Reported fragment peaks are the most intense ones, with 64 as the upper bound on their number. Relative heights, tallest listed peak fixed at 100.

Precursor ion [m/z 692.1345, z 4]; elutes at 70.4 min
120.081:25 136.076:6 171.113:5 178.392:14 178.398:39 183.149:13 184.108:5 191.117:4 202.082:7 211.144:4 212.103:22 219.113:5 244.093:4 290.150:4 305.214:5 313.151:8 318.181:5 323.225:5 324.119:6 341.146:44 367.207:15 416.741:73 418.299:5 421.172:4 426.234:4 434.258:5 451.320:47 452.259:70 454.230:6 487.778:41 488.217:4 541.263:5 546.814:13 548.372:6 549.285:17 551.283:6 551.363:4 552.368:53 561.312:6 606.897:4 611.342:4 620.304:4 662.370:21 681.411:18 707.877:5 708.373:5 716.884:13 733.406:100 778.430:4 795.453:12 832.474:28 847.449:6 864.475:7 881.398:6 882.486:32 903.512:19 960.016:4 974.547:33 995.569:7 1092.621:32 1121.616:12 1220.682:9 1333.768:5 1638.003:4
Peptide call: [TMTpro]-EDIAVAAFVLPNEPISNETK[TMTpro] - 99%
Formula: C112[13C]14H203N25[15N]4O39 | Calculated mass: 2764.5144 Da | Mass error: -2.0 ppm | Neutral mass: 2764.509 Da
Peak identities: 451.320 is y1 +K[TMTpro]; 552.368 is y2 +T; 681.411 is y3 +E; 795.453 is y4 +N; 882.486 is y5 +S; 995.569 is y6 +I; 1092.621 is y7 +P; 546.814 is y7²⁺; 611.342 is y8²⁺ +E; 716.884 is y10²⁺ +PN; 434.258 is b1 +[TMTpro]-E; 549.285 is b2 +D; 662.370 is b3 +I; 733.406 is b4 +A; 832.474 is b5 +V; 903.512 is b6 +A; 974.547 is b7 +A; 1121.616 is b8 +F; 1220.682 is b9 +V; 1333.768 is b10 +L; 778.430 is y4-NH3; 864.475 is y5-H2O; 707.877 is y10-H2O²⁺; 708.373 is y10-NH3²⁺; 171.113 is int AV; 183.149 is int LP-CO; 184.108 is int PN-CO; 191.117 is int AF-CO; 202.082 is int SN; 211.144 is int LP; 212.103 is int PN; 219.113 is int AF; 244.093 is int NE; 290.150 is int AAF; 318.181 is int AFV; 341.146 is int PNE; 454.230 is int LPNE; 541.263 is int PISNE; 551.283 is int PNEPI; 120.081 is imm. F; 305.214 is tag ion

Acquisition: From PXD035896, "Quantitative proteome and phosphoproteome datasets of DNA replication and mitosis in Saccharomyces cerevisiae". Species sampled: Saccharomyces cerevisiae. Protease for the digest: trypsin. Tandem mass spectra were obtained by HCD.